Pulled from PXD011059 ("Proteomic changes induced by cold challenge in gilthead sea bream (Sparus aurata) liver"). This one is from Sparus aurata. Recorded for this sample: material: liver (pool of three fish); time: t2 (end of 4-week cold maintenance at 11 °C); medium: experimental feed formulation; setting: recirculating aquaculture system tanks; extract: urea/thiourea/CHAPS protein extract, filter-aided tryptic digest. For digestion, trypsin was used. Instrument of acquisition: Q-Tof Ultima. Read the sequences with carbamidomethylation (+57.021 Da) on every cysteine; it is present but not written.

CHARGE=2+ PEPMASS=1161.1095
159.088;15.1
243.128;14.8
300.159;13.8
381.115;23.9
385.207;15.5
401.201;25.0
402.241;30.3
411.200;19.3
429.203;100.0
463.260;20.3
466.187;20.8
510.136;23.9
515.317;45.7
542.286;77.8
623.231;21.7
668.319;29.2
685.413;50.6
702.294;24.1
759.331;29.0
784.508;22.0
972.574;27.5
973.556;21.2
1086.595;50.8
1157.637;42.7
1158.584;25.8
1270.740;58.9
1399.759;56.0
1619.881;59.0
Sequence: (+27.99)-TLWLCGYELANSTVGILGLGR
Confidence: 85%
Runners-up: n/a
Calculated monoisotopic mass: 2320.1886 Da; Mass error: +6.8 ppm; Intensity explained: 83%; Cleavages seen: 14 of 20; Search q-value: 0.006; From protein: Glyoxylate reductase/hydroxypyruvate reductase (grhprb, A0A671UDP4); Location: 174-194; Protein's organism: Sparus aurata; Stretches of unproven order: T1-L2, S12-T13, G15-I16, G18-R21
Peak labels: imm W 159.088; b2 243.128; int. LW 300.159; int. CGY 381.115; y4-NH3 385.207; a3 401.201; y4 402.241; b3-H2O 411.200; b3 429.203; y5 515.317; b4 542.286; y7 685.413; b5 702.294; b6 759.331; y8 784.508; y10 972.574; y11 1086.595; y12 1157.637; y13 1270.740; y14 1399.759; y16 1619.881